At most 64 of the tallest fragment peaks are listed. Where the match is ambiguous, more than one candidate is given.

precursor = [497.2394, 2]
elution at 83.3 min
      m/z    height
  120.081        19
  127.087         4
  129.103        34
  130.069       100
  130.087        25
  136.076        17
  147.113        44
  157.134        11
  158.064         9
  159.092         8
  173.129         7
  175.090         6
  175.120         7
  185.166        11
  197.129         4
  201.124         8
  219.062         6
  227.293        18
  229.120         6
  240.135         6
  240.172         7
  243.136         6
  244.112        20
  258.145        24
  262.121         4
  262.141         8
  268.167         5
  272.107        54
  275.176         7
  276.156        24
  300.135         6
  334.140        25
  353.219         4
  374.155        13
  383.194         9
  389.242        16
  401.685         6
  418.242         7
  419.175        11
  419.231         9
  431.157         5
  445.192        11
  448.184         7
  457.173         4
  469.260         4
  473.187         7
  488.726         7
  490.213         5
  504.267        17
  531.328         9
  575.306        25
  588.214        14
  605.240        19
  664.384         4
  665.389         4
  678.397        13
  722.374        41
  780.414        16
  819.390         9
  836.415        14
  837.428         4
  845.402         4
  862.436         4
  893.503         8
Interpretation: [+26.0157]-MNFADIEK (90%)
Mods: an acetaldehyde adduct on the N-terminus
Cleavages seen: 7 of 7
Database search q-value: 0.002
Peak identities: 147.11 y1; 276.16 y2; 389.24 y3; 504.27 y4; 575.31 y5; 722.37 y6; 836.42 y7; 158.06 b1; 272.11 b2; 419.18 b3; 490.21 b4; 605.24 b5; 129.10 y1-H2O; 130.09 y1-NH3; 258.15 y2-H2O; 819.39 y7-NH3; 473.19 b4-NH3; 588.21 b5-NH3; 130.07 a1; 244.11 a2; 488.73 precursor-NH3^2+; 201.12 int(DI-CO); 229.12 int(DI); 243.14 int(IE); 262.12 int(NF); 334.14 int(FAD); 448.18 int(NFAD); 120.08 F immonium

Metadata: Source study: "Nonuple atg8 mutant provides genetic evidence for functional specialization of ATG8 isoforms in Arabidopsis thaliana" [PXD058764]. Material from Arabidopsis thaliana was analysed. Experimental condition: strain: Col-0; material: seedlings, 7-day-old; extract: streptavidin pull-down of biotinylated proteins, on-bead trypsin digest. Digested with trypsin. Run on Orbitrap Exploris 480, fragmented with HCD.